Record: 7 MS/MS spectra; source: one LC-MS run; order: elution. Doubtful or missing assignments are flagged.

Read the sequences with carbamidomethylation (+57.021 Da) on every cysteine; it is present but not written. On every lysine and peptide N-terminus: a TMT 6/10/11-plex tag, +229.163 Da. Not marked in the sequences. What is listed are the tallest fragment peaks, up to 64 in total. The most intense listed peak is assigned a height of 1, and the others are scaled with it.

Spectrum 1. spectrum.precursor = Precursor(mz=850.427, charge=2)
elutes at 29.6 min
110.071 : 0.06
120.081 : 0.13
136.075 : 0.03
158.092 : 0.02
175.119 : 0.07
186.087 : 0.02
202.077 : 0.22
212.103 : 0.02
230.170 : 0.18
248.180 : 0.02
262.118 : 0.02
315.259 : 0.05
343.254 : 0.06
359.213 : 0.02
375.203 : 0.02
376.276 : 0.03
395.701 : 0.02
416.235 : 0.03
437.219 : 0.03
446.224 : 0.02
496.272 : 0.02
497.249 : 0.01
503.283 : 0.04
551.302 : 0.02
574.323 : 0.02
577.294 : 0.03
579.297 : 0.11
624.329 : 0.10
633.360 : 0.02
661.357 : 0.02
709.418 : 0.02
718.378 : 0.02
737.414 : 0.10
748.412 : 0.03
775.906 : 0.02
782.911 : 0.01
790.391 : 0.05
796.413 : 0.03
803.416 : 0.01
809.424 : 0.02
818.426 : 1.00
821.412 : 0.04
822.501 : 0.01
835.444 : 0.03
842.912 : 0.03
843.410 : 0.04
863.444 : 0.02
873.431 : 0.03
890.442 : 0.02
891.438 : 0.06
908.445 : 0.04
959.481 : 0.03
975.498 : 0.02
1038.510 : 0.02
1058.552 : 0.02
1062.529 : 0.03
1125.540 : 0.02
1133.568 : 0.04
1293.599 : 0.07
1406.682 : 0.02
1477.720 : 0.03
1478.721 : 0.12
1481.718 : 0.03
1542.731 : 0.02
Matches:
1. LCASGM(ox)SAVANAFR (confidence 99%)
Bond coverage: 8 of 13
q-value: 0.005
Peak annotations: {"immonium F": 120.081, "y(1)-NH3": 158.092, "y(1)": 175.119, "internal AN": 186.087, "whole tag": 230.170, "a(1)": 315.259, "b(1)": 343.254, "b(2)": 503.283, "b(3)": 574.323, "a(4)": 633.360, "b(4)": 661.357, "b(5)": 718.378, "y(7)": 748.412, "y(8)-NH3": 818.426, "y(8)": 835.444, "b(8)-CH4SO": 959.481, "y(10)-CH4SO": 975.498, "b(9)-CH4SO": 1058.552, "y(11)-CH4SO": 1062.529, "y(12)-CH4SO": 1133.568, "y(13)-CH4SO": 1293.599}

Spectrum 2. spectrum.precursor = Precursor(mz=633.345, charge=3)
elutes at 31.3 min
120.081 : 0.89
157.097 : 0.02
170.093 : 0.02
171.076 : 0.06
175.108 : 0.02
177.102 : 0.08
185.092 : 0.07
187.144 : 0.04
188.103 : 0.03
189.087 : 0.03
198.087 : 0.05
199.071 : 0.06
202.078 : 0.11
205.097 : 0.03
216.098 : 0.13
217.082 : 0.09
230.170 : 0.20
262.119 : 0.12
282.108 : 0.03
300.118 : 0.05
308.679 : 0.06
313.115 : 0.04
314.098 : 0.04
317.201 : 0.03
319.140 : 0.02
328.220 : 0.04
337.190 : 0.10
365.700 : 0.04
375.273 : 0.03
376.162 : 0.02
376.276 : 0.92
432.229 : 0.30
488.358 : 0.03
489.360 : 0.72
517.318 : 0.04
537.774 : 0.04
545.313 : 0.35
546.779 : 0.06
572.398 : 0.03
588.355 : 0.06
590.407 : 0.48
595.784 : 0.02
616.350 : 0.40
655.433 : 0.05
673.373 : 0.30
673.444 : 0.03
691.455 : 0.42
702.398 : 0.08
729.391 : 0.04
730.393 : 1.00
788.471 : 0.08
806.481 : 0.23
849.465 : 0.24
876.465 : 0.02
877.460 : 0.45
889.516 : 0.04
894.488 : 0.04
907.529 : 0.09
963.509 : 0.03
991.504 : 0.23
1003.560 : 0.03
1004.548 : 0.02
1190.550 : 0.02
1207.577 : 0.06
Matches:
1. SDLAGGFNTDTTLK (confidence 99%)
Bond coverage: 13 of 13
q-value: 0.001
Peak annotations: {"immonium F": 120.081, "internal GF-CO": 177.102, "internal NT-CO": 188.103, "internal TD-CO": 189.087, "internal NT-H2O": 198.087, "internal TD-H2O": 199.071, "internal GF": 205.097, "internal NT": 216.098, "internal TD": 217.082, "whole tag": 230.170, "internal FN": 262.119, "b(1)": 317.201, "internal GFN": 319.140, "internal GGFN": 376.162, "y(1)": 376.276, "b(2)": 432.229, "y(2)": 489.360, "a(3)": 517.318, "b(3)": 545.313, "y(3)-H2O": 572.398, "a(4)": 588.355, "y(3)": 590.407, "b(4)": 616.350, "b(5)": 673.373, "y(4)-H2O": 673.444, "y(4)": 691.455, "a(6)": 702.398, "b(6)": 730.393, "y(5)-H2O": 788.471, "y(5)": 806.481, "a(7)": 849.465, "b(7)": 877.460, "y(6)-H2O": 889.516, "y(6)": 907.529, "a(8)": 963.509, "b(8)": 991.504, "y(7)-H2O": 1003.560, "y(7)-NH3": 1004.548, "b(10)-NH3": 1190.550, "b(10)": 1207.577}

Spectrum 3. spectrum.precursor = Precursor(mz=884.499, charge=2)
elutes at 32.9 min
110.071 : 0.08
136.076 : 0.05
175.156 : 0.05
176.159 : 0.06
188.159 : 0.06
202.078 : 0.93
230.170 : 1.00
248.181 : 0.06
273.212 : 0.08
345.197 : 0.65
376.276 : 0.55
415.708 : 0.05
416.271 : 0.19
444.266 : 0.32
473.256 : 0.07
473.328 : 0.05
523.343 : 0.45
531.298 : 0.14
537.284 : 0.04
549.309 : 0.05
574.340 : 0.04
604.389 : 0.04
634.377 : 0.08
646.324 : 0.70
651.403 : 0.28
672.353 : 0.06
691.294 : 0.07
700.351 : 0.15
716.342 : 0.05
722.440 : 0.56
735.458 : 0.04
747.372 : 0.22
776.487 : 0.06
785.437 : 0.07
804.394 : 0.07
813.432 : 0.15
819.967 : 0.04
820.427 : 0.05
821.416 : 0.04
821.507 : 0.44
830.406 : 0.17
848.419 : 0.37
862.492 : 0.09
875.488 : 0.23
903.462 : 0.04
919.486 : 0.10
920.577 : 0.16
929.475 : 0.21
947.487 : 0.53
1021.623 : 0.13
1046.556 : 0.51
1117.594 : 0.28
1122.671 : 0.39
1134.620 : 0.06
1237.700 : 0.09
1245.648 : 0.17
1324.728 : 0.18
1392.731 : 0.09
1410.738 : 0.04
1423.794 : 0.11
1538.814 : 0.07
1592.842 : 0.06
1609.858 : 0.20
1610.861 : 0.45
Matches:
1. DVSDTTVVAQFK (confidence 99%)
Bond coverage: 11 of 11
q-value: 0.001
Source protein: Isoleucine--tRNA ligase (ileS, A0AAD0YX32)
Peak annotations: {"whole tag": 230.170, "b(1)": 345.197, "y(1)": 376.276, "a(2)": 416.271, "b(2)": 444.266, "y(2)": 523.343, "b(3)": 531.298, "y(3)-NH3": 634.377, "b(4)": 646.324, "y(3)": 651.403, "y(4)": 722.440, "b(5)": 747.372, "a(6)": 820.427, "y(5)": 821.507, "b(6)-H2O": 830.406, "b(6)": 848.419, "precursor-H2O^2+": 875.488, "y(6)": 920.577, "b(7)-H2O": 929.475, "b(7)": 947.487, "y(7)": 1021.623, "b(8)": 1046.556, "b(9)": 1117.594, "y(8)": 1122.671, "y(9)": 1237.700, "b(10)": 1245.648, "y(10)": 1324.728, "b(11)": 1392.731, "y(11)": 1423.794}

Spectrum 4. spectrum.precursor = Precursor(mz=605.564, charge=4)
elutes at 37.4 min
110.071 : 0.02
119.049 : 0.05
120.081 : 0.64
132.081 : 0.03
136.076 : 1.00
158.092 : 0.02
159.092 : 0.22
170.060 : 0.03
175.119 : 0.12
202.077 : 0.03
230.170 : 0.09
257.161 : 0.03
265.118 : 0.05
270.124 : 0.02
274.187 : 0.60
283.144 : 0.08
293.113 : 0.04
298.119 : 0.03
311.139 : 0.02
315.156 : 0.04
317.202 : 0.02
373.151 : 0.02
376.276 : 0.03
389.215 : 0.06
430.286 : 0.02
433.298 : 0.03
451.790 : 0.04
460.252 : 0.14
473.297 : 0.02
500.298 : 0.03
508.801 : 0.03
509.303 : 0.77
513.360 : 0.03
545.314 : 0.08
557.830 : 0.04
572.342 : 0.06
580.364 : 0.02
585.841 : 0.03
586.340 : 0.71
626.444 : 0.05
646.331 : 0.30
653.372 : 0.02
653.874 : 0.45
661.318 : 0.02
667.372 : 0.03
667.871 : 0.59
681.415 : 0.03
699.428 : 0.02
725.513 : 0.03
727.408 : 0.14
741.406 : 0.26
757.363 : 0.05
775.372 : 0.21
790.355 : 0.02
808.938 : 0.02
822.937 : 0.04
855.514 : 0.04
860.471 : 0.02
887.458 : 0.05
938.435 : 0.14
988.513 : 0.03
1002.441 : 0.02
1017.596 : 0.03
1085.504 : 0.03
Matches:
1. SIDKDPGYFYEWADVR (confidence 99%)
Bond coverage: 15 of 15
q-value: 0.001
Peak annotations: {"immonium F": 120.081, "immonium Y": 136.076, "y(1)-NH3": 158.092, "immonium W": 159.092, "y(1)": 175.119, "whole tag": 230.170, "y(2)-NH3": 257.161, "internal YE-CO": 265.118, "y(2)": 274.187, "internal YF-CO": 283.144, "internal YE": 293.113, "internal YF": 311.139, "y(5)-NH3^2+": 315.156, "b(1)": 317.202, "internal WAD": 373.151, "y(3)": 389.215, "b(2)": 430.286, "b(4)^2+": 451.790, "y(4)": 460.252, "b(5)-H2O^2+": 500.298, "b(5)^2+": 509.303, "b(3)": 545.314, "b(6)^2+": 557.830, "b(7)^2+": 586.340, "y(5)": 646.331, "b(8)^2+": 667.871, "b(9)^2+": 741.406, "y(6)-H2O": 757.363, "y(6)": 775.372, "b(10)^2+": 822.937, "b(11)^2+": 887.458, "y(7)": 938.435, "b(5)": 1017.596, "y(8)": 1085.504}

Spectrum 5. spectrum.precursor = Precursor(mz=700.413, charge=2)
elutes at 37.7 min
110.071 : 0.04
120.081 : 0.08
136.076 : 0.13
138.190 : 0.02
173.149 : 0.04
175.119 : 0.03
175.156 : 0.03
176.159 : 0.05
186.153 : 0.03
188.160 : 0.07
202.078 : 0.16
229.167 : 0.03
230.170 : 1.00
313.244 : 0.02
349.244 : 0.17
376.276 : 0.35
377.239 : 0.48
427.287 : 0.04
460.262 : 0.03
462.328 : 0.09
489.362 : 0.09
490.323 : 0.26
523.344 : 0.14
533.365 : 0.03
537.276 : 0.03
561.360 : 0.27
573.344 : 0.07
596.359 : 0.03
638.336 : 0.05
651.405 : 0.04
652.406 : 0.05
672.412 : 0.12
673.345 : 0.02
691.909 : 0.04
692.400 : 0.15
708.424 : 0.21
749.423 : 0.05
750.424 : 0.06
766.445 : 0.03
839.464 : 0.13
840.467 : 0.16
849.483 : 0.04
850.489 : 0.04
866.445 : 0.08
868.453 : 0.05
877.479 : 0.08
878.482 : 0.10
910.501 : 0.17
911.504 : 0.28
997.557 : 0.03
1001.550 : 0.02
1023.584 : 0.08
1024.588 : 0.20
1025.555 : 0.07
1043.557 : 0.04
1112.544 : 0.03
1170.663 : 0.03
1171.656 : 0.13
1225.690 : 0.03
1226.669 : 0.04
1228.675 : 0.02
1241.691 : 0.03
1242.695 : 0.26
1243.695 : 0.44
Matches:
1. FIAMGQFK (confidence 99%)
Bond coverage: 7 of 7
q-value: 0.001
Peak annotations: {"immonium F": 120.081, "whole tag": 230.170, "a(1)": 349.244, "y(1)": 376.276, "b(1)": 377.239, "a(2)": 462.328, "b(2)": 490.323, "y(2)": 523.344, "a(3)": 533.365, "b(3)": 561.360, "y(3)": 651.405, "b(4)": 692.400, "y(4)": 708.424, "b(5)": 749.423, "y(5)": 839.464, "a(6)": 849.483, "b(6)": 877.479, "y(6)": 910.501, "y(7)": 1023.584}

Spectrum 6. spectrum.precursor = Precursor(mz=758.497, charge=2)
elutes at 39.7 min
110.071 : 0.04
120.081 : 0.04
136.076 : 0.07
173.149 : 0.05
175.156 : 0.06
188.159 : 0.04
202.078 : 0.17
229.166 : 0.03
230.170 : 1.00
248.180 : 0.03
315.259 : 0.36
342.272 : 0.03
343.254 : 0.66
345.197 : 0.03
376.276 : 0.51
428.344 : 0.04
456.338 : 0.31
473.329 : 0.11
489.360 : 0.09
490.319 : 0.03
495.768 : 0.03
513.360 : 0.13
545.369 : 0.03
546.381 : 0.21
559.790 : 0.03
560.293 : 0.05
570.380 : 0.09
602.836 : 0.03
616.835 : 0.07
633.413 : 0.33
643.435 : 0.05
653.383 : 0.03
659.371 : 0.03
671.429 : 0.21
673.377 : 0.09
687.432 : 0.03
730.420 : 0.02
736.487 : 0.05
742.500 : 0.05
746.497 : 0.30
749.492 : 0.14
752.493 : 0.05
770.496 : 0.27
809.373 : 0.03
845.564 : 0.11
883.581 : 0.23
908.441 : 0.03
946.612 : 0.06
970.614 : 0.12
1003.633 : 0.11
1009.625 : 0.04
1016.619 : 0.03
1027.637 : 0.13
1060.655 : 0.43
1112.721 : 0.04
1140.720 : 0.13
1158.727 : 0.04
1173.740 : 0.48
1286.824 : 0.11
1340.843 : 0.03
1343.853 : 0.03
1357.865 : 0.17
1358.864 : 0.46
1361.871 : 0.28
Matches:
1. ILGGTVLSGIK (confidence 99%)
Bond coverage: 10 of 10
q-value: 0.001
Source protein: T9SS type A sorting domain-containing protein (EU348_14810, A0A411DPX4)
Peak annotations: {"whole tag": 230.170, "a(1)": 315.259, "b(1)": 343.254, "y(1)": 376.276, "a(2)": 428.344, "b(2)": 456.338, "y(2)": 489.360, "b(3)": 513.360, "y(3)": 546.381, "b(4)": 570.380, "y(4)": 633.413, "a(5)": 643.435, "b(5)": 671.429, "a(6)": 742.500, "y(5)": 746.497, "precursor-H2O^2+": 749.492, "b(6)-H2O": 752.493, "b(6)": 770.496, "y(6)": 845.564, "b(7)": 883.581, "y(7)": 946.612, "b(8)": 970.614, "y(8)": 1003.633, "b(9)-H2O": 1009.625, "b(9)": 1027.637, "y(9)": 1060.655, "a(10)": 1112.721, "b(10)": 1140.720, "y(10)": 1173.740}

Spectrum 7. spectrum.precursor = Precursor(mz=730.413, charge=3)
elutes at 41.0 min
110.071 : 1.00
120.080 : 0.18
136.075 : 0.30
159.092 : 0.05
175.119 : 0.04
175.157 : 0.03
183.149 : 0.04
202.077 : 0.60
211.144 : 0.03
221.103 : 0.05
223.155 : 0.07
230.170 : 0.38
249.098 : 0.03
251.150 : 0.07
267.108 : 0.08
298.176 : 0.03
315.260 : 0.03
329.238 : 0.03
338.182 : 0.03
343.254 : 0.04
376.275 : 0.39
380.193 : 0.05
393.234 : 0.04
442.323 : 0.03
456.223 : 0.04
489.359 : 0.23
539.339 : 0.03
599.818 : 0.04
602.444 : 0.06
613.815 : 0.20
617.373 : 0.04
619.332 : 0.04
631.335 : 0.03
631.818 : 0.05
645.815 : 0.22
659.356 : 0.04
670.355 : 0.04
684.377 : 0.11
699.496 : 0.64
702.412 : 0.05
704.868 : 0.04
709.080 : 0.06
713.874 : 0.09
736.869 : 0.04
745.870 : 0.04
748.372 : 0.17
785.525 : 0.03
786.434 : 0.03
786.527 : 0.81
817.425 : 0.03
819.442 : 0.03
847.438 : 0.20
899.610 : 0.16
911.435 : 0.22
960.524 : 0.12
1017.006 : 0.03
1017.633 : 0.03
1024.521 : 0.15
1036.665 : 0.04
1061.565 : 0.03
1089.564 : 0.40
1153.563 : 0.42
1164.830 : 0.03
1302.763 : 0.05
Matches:
1. M(ox)ELEYIEHLSPILK (confidence 50%)
2. M(ox)ELEYIEHISPILK (confidence 50%)
Leucine and isoleucine cannot be told apart here.
Peak annotations, assuming the first: {"immonium H": 110.071, "immonium Y": 136.075, "internal PI-CO": 183.149, "internal PI": 211.144, "internal HL-CO": 223.155, "whole tag": 230.170, "internal EH-H2O": 249.098, "internal HL": 251.150, "internal EH": 267.108, "internal LSP": 298.176, "internal HLS": 338.182, "y(1)": 376.275, "internal IEH": 380.193, "y(2)": 489.359, "y(3)": 602.444, "b(3)": 619.332, "b(8)^2+": 645.815, "b(4)-CH4SO": 684.377, "y(4)": 699.496, "precursor-CH4SO^3+": 709.080, "b(10)-H2O^2+": 736.869, "b(10)^2+": 745.870, "b(4)": 748.372, "y(5)": 786.527, "b(5)-CH4SO": 847.438, "y(6)": 899.610, "b(5)": 911.435, "b(6)-CH4SO": 960.524, "b(6)": 1024.521, "y(7)": 1036.665, "b(7)-CH4SO": 1089.564, "b(7)": 1153.563}

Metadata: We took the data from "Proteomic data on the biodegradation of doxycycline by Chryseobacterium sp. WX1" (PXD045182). The sample under study is from Chryseobacterium sp. P567. The proteins had been digested by trypsin. Fragmentation: HCD; instrument: Orbitrap Exploris 480.